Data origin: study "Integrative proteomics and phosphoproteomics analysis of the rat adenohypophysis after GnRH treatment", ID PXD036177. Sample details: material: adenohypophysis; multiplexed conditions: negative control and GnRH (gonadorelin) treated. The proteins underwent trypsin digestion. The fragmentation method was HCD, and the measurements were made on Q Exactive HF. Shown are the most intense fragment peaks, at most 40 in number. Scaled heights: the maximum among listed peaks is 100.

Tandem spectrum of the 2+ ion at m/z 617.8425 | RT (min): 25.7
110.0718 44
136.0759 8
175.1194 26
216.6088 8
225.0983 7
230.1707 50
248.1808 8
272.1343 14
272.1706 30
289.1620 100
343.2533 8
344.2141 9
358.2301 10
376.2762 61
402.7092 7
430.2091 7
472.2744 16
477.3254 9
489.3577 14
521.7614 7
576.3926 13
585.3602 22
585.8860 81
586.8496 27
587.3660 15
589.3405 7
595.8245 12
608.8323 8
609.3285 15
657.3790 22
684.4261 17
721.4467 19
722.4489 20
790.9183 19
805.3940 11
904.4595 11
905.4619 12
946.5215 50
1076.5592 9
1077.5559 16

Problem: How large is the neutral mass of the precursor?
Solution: 1233.670 Da [(m/z − 1.00728) × 2].

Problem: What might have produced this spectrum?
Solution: (tmt)-NQIVFDNR
Confidence in the match: firm, 99%

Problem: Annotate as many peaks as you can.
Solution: 289.1620 -> y_2, 230.1707 -> tag ion, 946.5215 -> b_6, 175.1194 -> y_1, 585.3602 -> b_3, 684.4261 -> b_4, 472.2744 -> b_2, 609.3285 -> prec-NH3++, 272.1343 -> y_2-NH3, 344.2141 -> b_1, 608.8323 -> prec-H2O++

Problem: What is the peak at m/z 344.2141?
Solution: The signal at m/z 344.2141 is annotated b_1: the first residue (N), charge 1+.

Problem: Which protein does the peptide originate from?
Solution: Protein enabled homolog (Enah, A0A8I5Y4S4), residues 734 to 741.